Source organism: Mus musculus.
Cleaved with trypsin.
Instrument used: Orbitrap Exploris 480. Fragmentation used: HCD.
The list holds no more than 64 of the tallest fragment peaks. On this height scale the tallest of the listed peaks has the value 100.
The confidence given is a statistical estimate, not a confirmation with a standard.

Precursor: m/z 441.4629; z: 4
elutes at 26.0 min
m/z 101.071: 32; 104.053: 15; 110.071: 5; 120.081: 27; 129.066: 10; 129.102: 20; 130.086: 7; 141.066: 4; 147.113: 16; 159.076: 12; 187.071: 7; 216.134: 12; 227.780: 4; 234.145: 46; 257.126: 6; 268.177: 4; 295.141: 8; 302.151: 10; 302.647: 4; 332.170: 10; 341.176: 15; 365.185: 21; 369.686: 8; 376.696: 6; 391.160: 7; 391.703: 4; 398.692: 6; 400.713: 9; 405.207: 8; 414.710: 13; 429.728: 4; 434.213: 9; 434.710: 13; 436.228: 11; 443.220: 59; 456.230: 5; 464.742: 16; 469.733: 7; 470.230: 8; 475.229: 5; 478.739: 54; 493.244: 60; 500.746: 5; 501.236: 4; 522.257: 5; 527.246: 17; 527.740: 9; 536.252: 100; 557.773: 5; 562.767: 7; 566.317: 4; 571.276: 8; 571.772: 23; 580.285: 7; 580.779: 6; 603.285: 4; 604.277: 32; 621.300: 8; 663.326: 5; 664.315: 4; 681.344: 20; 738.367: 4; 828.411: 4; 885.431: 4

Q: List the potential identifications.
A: KRHSGDFGADAQGAMSK
Match probability: 99%

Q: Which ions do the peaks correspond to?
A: immonium Q 101.07 | immonium M 104.05 | immonium H 110.07 | immonium F 120.08 | internal GA 129.07 | y1-H2O 129.10 | y1-NH3 130.09 | y1 147.11 | internal AD-CO 159.08 | internal AD 187.07 | y2-H2O 216.13 | y2 234.15 | internal AQG 257.13 | b2-NH3 268.18 | y6-H2O 2+ 302.15 | b6-H2O 2+ 332.17 | b6 2+ 341.18 | y3 365.19 | internal DFGA 391.16 | b7 2+ 414.71 | b8-H2O 2+ 434.21 | b8-NH3 2+ 434.71 | y4 436.23 | b8 2+ 443.22 | b9-H2O 2+ 469.73 | b9-NH3 2+ 470.23 | y5-H2O 475.23 | b9 2+ 478.74 | y5 493.24 | b10-H2O 2+ 527.25 | b10-NH3 2+ 527.74 | b10 2+ 536.25 | b11-H2O 2+ 562.77 | b5 566.32 | b11 2+ 571.77 | y6-NH3 604.28 | y6 621.30 | b6-H2O 663.33 | b13 2+ 664.32 | b6 681.34 | b7 828.41 | b8 885.43

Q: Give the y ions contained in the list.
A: y1, y2, y3, y4, y5 and y6.

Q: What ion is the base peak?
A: m/z 536.252 is assigned as b10 2+, that is, the first 10 residues (KRHSGDFGAD), charge 2+.